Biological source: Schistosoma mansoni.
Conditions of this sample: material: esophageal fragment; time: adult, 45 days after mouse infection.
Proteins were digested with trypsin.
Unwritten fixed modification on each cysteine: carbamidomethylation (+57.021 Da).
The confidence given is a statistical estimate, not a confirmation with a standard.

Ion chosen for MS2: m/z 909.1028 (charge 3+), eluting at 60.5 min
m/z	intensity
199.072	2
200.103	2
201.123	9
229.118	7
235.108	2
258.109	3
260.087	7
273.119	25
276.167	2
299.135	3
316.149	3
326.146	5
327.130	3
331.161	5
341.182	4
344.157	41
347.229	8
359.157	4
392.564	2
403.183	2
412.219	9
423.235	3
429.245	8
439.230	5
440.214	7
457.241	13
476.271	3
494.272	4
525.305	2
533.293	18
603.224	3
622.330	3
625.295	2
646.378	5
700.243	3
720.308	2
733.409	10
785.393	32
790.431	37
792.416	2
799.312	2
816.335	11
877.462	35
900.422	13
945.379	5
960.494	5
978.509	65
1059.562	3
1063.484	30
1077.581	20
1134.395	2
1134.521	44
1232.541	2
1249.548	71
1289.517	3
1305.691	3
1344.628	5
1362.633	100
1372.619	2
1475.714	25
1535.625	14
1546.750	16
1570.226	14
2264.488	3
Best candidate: SDGVEDNVESTSSIDLVTSGSLGETVK (99%)
Modified residues: none
Bonds covered: 16 of 26
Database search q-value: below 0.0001
Observed mass: 2724.287 Da
Assigned peaks:
347.229	y3
476.271	y4
533.293	y5
646.378	y6
733.409	y7
790.431	y8
877.462	y9
439.230	y9 2+
978.509	y10
1077.581	y11
1305.691	y13
260.087	b3
359.157	b4
603.224	b6
816.335	b8
945.379	b9
1535.625	b15
960.494	y10-H2O
1059.562	y11-H2O
700.243	b7-NH3
799.312	b8-NH3
1289.517	b13-H2O
331.161	a4
316.149	int VES
403.183	int SSID
Likely interfering peptide: SGQAILDAYDYQAFTR (2+, m/z 909.94): b3 273.119, y2 276.167, b4 344.157, y3 423.235, b5 457.241, y4 494.272, y5 622.330, y6 785.393, y7 900.422, y8 1063.484, y9 1134.521, y10 1249.548, y11 1362.633, y12 1475.714, y13 1546.750